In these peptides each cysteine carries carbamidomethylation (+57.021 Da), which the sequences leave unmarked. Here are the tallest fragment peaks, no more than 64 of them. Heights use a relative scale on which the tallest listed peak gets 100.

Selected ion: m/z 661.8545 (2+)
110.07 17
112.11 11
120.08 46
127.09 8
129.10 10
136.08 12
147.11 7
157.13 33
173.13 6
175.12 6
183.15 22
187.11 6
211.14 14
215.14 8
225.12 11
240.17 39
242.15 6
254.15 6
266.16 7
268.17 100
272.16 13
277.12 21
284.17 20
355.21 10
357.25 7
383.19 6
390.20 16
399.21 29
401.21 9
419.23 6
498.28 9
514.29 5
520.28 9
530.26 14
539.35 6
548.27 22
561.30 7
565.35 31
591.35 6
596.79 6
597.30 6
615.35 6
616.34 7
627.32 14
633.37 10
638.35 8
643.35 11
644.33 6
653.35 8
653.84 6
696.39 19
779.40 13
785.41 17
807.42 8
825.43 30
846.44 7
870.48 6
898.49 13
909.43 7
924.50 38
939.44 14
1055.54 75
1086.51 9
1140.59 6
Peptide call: (+26)-LQMVEMPLAHK
Reliability: 90%
Other contenders: n/a
Modified residues: an acetaldehyde adduct on the N-terminus | Calculated monoisotopic mass: 1321.6886 Da | Intensity explained: 53% | Bonds covered: 8 of 10 | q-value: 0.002 | Species: Mus musculus | Measured neutral mass: 1321.694 Da | Stretches of unproven order: L1-Q2, P7-L8
Assigned peaks: immonium H 110.07, a1 112.11, y1-H2O 129.10, y1 147.11, int PL-CO 183.15, int PL 211.14, a2 240.17, y2-H2O 266.16, b2 268.17, y2 284.17, y3 355.21, b3 399.21, b4 498.28, y5 565.35, b5 627.32, y6 696.39, y7-H2O 807.42, y7 825.43, y8 924.50, y9 1055.54

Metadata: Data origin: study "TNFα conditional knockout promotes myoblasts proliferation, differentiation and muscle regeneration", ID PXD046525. Sample from Mus musculus. Conditions of this sample: material: primary myoblasts; genotype: floxed control (Tnf flox); time: 2 days differentiation; extract: nuclear protein fraction. enzyme=trypsin. Spectra were recorded on Orbitrap Exploris 480 using HCD fragmentation.